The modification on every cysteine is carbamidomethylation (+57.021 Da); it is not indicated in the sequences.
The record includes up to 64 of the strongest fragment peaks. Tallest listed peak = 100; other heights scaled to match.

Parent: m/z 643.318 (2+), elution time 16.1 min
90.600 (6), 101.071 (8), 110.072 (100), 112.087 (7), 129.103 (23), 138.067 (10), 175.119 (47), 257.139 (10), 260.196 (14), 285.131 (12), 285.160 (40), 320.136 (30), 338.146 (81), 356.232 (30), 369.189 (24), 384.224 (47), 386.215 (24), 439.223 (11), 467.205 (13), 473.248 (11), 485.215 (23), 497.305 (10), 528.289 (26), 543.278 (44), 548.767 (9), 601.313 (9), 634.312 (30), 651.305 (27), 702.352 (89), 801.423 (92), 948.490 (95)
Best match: EAHFVTQSPGGR (secure)
Mods: none; Formula: C55H84N18O18; Theoretical neutral mass: 1284.6211 Da
Interpreted peaks:
90.600 6 ?
101.071 8 Q immonium
110.072 100 H immonium
112.087 7 R-NH3 immonium
129.103 23 ?
138.067 10 ?
175.119 47 y1+
257.139 10 ?
260.196 14 ?
285.131 12 ?
285.160 40 ?
320.136 30 b3-H2O+
338.146 81 b3+
356.232 30 ?
369.189 24 y4-NH3+
384.224 47 ?
386.215 24 y4+
439.223 11 ?
467.205 13 b4-H2O+
473.248 11 y5+
485.215 23 b4+
497.305 10 ?
528.289 26 ?
543.278 44 y10++
548.767 9 ?
601.313 9 ?
634.312 30 p-H2O++
651.305 27 ?
702.352 89 y7+
801.423 92 y8+
948.490 95 y9+

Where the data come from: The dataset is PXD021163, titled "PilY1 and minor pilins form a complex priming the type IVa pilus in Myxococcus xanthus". The sample analysed here came from Myxococcus xanthus DK 1622. The sample: strain: DK1622 derivative. Proteolysis: trypsin. The instrument in this experiment was Q Exactive.